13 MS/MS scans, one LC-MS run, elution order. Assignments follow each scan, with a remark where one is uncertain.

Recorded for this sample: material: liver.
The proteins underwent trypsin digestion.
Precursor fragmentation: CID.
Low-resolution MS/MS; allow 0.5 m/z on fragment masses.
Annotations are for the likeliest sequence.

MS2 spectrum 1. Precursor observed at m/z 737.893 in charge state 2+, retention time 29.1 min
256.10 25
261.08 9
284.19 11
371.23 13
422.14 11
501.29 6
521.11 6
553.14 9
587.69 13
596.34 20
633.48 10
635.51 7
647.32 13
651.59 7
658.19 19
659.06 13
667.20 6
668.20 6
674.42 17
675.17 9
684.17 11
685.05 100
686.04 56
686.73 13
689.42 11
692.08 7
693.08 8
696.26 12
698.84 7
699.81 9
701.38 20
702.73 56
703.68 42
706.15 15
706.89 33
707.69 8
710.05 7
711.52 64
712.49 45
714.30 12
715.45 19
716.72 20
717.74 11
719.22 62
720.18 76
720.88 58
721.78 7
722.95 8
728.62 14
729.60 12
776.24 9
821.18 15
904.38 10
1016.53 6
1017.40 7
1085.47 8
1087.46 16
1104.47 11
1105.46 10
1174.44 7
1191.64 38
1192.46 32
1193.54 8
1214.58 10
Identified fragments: [(261.08, "y2+"), (647.32, "y5+"), (904.38, "y7+"), (1017.40, "y8+"), (1104.47, "y9+"), (1191.64, "y10+"), (596.34, "y10++"), (284.19, "b2+"), (371.23, "b3+"), (1085.47, "b9+"), (1214.58, "b10+"), (501.29, "y4-H2O+"), (1087.46, "y9-NH3+"), (1174.44, "y10-NH3+"), (256.10, "a2+"), (553.14, "b5-H2O+ or y9++"), (1192.46, "y10+ isotope")]
Interpretation: (cam)-IISSIEQKEENK
ID confidence: 0.65
Next best: anything else, 0.35
Precursor neutral mass: 1473.771 Da

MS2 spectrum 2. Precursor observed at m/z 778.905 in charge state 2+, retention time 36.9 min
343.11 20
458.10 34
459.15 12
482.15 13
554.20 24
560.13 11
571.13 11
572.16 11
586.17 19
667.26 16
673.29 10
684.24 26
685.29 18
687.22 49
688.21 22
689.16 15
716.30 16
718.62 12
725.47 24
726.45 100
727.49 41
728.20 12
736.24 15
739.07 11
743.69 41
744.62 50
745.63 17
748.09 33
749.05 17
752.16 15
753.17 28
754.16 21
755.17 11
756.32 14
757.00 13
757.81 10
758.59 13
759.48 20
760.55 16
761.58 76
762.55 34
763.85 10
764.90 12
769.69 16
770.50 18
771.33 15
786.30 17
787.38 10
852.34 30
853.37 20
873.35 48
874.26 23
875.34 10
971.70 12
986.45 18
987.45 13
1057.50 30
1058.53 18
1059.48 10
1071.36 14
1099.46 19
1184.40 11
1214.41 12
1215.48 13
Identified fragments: [(343.11, "y3+"), (458.10, "y4+"), (586.17, "y5+"), (687.22, "y6+"), (786.30, "y7+"), (873.35, "y8+"), (986.45, "y9+"), (1057.50, "y10+"), (571.13, "b6+"), (684.24, "b7+"), (1099.46, "b11+"), (1214.41, "b12+"), (482.15, "b5-H2O+"), (554.20, "b6-NH3+"), (667.26, "b7-NH3+"), (852.34, "b9-H2O+"), (769.69, "precursor-H2O++"), (459.15, "y4+ isotope"), (688.21, "y6+ isotope"), (787.38, "y7+ isotope"), (874.26, "y8+ isotope"), (987.45, "y9+ isotope"), (1058.53, "y10+ isotope")]
Interpretation: (cam)-AQGSVALSVTQDPAR
ID confidence: 0.55
Next best: anything else, 0.45
Precursor neutral mass: 1555.795 Da

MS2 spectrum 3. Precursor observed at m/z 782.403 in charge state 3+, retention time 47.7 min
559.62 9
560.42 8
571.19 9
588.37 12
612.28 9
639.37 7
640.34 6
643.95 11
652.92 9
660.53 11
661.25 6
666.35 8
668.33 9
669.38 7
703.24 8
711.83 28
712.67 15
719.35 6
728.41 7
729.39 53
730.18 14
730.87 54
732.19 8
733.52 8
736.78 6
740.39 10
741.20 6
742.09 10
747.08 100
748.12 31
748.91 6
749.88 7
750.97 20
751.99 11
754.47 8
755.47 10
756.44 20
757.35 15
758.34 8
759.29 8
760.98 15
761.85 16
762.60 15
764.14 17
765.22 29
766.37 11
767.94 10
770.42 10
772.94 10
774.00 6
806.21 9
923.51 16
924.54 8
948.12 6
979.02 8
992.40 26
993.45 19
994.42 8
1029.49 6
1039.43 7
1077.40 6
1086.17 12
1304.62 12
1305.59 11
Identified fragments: [(806.21, "y6+"), (588.37, "y10++"), (668.33, "y11++"), (711.83, "y12++"), (923.51, "b8+"), (770.42, "b14++"), (979.02, "b17++"), (1086.17, "b19++"), (924.54, "b8+ isotope")]
Interpretation: (cam)-LVKEIIAVSC(cam)GPSQC(cam)QETIR
ID confidence: 0.60
Next best: anything else, 0.40
Precursor neutral mass: 2344.187 Da

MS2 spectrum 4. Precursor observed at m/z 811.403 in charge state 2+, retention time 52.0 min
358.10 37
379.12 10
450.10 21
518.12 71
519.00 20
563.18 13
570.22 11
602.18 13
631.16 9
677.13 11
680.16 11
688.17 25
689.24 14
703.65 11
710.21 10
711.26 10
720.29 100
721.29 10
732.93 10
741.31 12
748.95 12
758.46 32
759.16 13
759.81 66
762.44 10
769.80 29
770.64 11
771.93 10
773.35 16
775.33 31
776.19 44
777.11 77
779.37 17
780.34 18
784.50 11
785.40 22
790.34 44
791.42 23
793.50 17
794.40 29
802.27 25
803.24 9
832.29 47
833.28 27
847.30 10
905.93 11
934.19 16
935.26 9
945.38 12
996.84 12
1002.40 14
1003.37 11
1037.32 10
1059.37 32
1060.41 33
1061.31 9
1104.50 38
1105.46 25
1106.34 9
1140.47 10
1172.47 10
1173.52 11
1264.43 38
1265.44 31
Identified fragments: [(358.10, "y3+"), (518.12, "y4+"), (631.16, "y5+"), (688.17, "y6+"), (775.33, "y7+"), (832.29, "y8+"), (945.38, "y9+"), (1002.40, "y10+"), (1059.37, "y11+"), (1172.47, "y12+"), (379.12, "b3+"), (450.10, "b4+"), (563.18, "b5+"), (677.13, "b7+"), (790.34, "b8+"), (847.30, "b9+"), (1104.50, "b12+"), (1264.43, "b13+"), (602.18, "b6-H2O+"), (802.27, "precursor-H2O++"), (519.00, "y4+ isotope"), (689.24, "y6+ isotope"), (791.42, "b8+ isotope"), (833.28, "y8+ isotope"), (1003.37, "y10+ isotope"), (1105.46, "b12+ isotope"), (1265.44, "b13+ isotope")]
Interpretation: (cam)-SAYALGGLGSGIC(cam)PNK
ID confidence: 0.75
Next best: anything else, 0.25
Precursor neutral mass: 1620.791 Da

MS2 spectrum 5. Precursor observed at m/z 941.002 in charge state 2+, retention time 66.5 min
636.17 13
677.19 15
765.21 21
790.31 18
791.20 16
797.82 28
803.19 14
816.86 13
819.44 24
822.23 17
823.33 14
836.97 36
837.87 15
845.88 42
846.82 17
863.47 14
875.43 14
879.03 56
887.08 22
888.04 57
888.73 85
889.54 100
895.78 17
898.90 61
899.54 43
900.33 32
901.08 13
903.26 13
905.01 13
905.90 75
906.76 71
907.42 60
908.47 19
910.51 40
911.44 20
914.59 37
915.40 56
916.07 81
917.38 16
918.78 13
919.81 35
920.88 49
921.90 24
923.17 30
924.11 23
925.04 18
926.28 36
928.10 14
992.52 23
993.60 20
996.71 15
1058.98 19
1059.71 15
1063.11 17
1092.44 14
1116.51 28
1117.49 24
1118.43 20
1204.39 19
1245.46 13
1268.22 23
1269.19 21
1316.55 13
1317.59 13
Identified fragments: [(677.19, "y6+"), (790.31, "y7+"), (889.54, "y8+"), (1059.71, "y10+"), (1116.51, "y11+"), (1245.46, "y12+"), (1316.55, "y13+"), (819.44, "y16++"), (636.17, "b6+"), (765.21, "b7+"), (822.23, "b8+"), (992.52, "b10+"), (1117.49, "y11+ isotope"), (1317.59, "y13+ isotope")]
Interpretation: (cam)-VSHALAEGLGVIAC(cam)IGEK
ID confidence: 0.30
Next best: anything else, 0.70
Precursor neutral mass: 1879.989 Da

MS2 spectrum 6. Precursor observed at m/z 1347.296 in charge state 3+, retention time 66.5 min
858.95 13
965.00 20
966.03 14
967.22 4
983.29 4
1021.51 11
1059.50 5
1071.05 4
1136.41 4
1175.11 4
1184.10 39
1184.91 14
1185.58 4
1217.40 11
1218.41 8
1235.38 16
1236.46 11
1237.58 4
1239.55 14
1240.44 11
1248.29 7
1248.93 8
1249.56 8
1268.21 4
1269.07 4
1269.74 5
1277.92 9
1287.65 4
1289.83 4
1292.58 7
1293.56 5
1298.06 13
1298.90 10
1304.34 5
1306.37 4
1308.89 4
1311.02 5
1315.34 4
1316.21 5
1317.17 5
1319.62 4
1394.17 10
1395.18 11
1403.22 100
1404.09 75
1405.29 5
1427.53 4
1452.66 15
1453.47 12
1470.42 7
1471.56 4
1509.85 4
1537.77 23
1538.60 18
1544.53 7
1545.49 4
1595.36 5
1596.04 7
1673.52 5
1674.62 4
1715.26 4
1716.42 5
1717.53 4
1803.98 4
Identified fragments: [(1292.58, "y10+"), (858.95, "y14++"), (965.00, "y16++"), (1021.51, "y17++"), (1071.05, "y18++"), (1184.10, "y20++"), (1298.06, "y22++"), (1403.22, "y24++"), (1452.66, "y25++"), (1537.77, "y27++"), (1595.36, "y28++"), (1136.41, "b10+"), (1235.38, "b11+"), (1317.17, "b24++"), (1394.17, "y24-H2O++"), (1239.55, "b23-H2O++ or y21-H2O++"), (1248.93, "b23++ or y21++"), (1236.46, "b11+ isotope"), (1293.56, "y10+ isotope")]
Interpretation: YASIC(cam)QQN(deam)GLVPIVEPEVLPDGDHDLEHC(cam)QYVSEK
ID confidence: 0.85
Next best: anything else, 0.15
PTMs: carbamidomethylation on C5, deamidation on N8 and carbamidomethylation on C29
Precursor neutral mass: 4038.866 Da

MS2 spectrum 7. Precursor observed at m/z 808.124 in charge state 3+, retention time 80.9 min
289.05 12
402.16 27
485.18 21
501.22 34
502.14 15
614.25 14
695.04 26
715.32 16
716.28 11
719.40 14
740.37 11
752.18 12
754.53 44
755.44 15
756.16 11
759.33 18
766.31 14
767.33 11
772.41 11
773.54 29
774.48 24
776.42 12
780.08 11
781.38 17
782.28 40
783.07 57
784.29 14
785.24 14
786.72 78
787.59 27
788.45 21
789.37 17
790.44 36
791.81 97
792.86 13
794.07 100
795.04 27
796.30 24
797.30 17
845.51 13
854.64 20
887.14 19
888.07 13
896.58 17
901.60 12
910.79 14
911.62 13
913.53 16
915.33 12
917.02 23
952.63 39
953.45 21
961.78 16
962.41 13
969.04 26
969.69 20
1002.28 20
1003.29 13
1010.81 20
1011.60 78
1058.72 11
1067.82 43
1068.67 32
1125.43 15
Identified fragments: [(289.05, "y2+"), (402.16, "y3+"), (501.22, "y4+"), (614.25, "y5+"), (715.32, "y6+"), (754.53, "b14++"), (854.64, "b16++"), (961.78, "b18++"), (1067.82, "b20++"), (952.63, "b18-H2O++"), (502.14, "y4+ isotope")]
Interpretation: (cam)-KPLVIIAEDVDGEALSTLVLNR
ID confidence: 0.30
Next best: anything else, 0.70
Precursor neutral mass: 2421.350 Da

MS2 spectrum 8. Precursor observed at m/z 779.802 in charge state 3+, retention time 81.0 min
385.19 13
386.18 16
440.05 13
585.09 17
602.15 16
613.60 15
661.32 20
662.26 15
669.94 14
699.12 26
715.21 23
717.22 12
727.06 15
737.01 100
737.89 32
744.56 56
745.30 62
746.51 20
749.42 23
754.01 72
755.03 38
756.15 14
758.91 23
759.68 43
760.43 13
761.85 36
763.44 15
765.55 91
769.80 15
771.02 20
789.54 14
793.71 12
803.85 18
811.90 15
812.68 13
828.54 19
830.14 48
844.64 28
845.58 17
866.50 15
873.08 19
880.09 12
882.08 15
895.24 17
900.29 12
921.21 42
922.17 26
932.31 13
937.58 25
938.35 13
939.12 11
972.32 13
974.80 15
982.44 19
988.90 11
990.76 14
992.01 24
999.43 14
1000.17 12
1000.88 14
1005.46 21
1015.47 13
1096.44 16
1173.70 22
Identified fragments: [(602.15, "y5+"), (828.54, "y7+"), (999.43, "y9+"), (1015.47, "b10+"), (669.94, "b13++"), (811.90, "b16++"), (1096.44, "b21++"), (613.60, "y11++ or b12++")]
Interpretation: (cam)-GKLPPGPTPLPIIGNILQIDVK
ID confidence: 0.55
Next best: anything else, 0.45
Precursor neutral mass: 2336.384 Da

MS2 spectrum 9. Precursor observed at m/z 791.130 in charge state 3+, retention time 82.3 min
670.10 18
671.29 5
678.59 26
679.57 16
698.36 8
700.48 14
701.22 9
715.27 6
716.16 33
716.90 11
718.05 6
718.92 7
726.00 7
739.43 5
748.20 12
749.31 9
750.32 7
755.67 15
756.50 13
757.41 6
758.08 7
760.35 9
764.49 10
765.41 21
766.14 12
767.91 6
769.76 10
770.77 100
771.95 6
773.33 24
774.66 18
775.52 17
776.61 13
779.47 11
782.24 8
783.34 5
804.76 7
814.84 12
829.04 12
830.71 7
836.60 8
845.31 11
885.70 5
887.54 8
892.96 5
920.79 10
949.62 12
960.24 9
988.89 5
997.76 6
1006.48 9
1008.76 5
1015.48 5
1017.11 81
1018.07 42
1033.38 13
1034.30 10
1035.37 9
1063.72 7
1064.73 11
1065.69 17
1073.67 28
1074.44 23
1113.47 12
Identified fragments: [(1033.38, "y9+"), (960.24, "y18++"), (1008.76, "y19++"), (755.67, "b15++"), (829.04, "b16++"), (949.62, "b18++"), (1063.72, "b20++"), (1113.47, "b21++"), (670.10, "b13++ or y12-H2O++"), (698.36, "b14++ or y6-NH3+"), (1034.30, "y9+ isotope")]
Interpretation: (cam)-GKLPPGPTPLPIIGNFLQIDVK
ID confidence: 0.55
Next best: anything else, 0.45
Precursor neutral mass: 2370.368 Da

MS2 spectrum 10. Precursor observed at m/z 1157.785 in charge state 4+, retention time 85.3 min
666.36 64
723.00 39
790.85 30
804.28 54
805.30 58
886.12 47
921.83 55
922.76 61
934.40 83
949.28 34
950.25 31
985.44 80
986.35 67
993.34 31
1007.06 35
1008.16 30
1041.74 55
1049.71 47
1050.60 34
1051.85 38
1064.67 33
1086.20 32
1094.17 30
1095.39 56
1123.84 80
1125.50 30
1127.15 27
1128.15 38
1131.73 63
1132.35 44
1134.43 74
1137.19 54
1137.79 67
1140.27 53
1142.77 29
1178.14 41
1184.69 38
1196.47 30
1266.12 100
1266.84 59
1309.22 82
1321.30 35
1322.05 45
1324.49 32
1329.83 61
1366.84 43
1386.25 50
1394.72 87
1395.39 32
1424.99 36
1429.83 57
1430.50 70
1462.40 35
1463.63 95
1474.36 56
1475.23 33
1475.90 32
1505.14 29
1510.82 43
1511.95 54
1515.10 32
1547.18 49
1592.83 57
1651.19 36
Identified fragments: [(1127.15, "y19++"), (1329.83, "y22++"), (1429.83, "y24++"), (1592.83, "y26++"), (1137.79, "y28+++"), (666.36, "b10++"), (723.00, "b11++"), (886.12, "b13++")]
Interpretation: (cam)-RHPYFYAPELLYYAEQYNEILTQC(cam)C(cam)AEADKESC(cam)LTPK
ID confidence: 0.20
Next best: RH(cam)PYFYAPELLYYAEQYNEILTQC(cam)C(cam)AEADKESC(cam)LTPK, 0.05; anything else, 0.75
The doubt is over which residue is modified.
Precursor neutral mass: 4627.111 Da

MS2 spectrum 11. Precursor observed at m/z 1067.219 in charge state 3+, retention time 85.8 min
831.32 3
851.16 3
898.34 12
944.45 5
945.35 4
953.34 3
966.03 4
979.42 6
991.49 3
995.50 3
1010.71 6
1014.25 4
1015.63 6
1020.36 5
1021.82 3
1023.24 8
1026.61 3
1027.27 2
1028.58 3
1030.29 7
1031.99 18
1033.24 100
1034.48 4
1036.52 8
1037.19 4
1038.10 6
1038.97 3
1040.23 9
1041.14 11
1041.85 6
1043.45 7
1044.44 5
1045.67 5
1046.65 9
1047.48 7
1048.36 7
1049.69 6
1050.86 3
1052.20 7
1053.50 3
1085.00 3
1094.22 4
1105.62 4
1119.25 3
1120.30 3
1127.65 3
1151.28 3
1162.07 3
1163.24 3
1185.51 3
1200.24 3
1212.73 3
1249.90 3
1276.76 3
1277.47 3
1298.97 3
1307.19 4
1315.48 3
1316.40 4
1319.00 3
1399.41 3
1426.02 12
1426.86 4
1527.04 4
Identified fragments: [(898.34, "y15++"), (1105.62, "b10+")]
Interpretation: VYLASLETLDNGKPFQESYVLDLDEVIK picked at isotope +1
ID confidence: 0.40
Next best: VYLASLETLDN(deam)GKPFQESYVLDLDEVIK, 0.25; VYLASLETLDNGKPFQ(deam)ESYVLDLDEVIK, 0.10; anything else, 0.25
Precursor neutral mass: 3198.635 Da (M+1 peak)

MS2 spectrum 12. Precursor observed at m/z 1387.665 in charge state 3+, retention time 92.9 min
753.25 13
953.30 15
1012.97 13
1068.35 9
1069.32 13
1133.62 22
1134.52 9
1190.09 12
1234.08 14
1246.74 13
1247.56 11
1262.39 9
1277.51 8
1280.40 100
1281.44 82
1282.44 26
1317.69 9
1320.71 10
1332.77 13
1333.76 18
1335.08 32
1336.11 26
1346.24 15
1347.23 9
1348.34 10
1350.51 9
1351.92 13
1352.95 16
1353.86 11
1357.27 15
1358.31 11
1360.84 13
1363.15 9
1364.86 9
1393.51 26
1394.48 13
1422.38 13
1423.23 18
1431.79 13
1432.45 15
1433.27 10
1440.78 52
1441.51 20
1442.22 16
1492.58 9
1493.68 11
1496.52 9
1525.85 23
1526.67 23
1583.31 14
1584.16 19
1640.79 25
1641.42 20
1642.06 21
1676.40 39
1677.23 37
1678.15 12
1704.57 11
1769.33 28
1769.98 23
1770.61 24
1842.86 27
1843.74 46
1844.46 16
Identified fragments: [(753.25, "y6+"), (953.30, "y8+"), (1393.51, "y12+"), (1492.58, "y13+"), (1012.97, "y17++"), (1133.62, "y19++"), (1190.09, "y20++"), (1246.74, "y21++"), (1332.77, "y23++"), (1525.85, "y27++"), (1583.31, "y28++"), (1640.79, "y29++"), (1676.40, "y30++"), (1769.33, "y31++"), (1842.86, "y32++"), (1496.52, "b14+"), (1335.08, "b24++"), (1704.57, "b31++"), (1068.35, "y9+ or b20++"), (1262.39, "b12-H2O+ or y11-H2O+"), (1280.40, "y11+ or b12+"), (1440.78, "y25++ or b26++"), (1394.48, "y12+ isotope")]
Interpretation: GGFTIFWADDGLDTGDLLLQKEC(cam)DVLPDDTVSTLYNR picked at isotope +1
ID confidence: 0.99
PTMs: carbamidomethylation on C23
Precursor neutral mass: 4159.973 Da (M+1 peak)

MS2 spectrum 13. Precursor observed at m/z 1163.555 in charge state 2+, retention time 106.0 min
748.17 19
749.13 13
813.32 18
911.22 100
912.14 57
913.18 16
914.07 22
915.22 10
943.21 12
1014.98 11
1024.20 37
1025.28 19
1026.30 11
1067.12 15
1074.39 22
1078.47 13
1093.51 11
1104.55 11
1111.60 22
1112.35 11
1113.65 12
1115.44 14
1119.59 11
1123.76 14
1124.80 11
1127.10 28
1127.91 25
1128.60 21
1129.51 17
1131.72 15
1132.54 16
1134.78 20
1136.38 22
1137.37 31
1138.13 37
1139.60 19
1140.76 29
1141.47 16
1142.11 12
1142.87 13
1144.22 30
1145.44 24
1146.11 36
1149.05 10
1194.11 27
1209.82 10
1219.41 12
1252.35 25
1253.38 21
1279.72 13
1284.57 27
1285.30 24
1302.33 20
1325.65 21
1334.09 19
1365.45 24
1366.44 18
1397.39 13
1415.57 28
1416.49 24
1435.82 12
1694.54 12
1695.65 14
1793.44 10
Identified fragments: [(748.17, "y7+"), (911.22, "y8+"), (1024.20, "y9+"), (1137.37, "y10+"), (1252.35, "y11+"), (1365.45, "y12+"), (1694.54, "y15+"), (1074.39, "b10+"), (1415.57, "b13+"), (943.21, "b9-H2O+"), (1284.57, "b12-H2O+"), (912.14, "y8+ isotope"), (1025.28, "y9+ isotope"), (1253.38, "y11+ isotope"), (1366.44, "y12+ isotope"), (1416.49, "b13+ isotope"), (1695.65, "y15+ isotope")]
Interpretation: SGTTWVSEILDLIYNN(deam)GDAEK
ID confidence: 0.65
Next best: SGTTWVSEILDLIYN(deam)NGDAEK, 0.10; anything else, 0.25
The doubt is over which residue is modified.
Precursor neutral mass: 2325.095 Da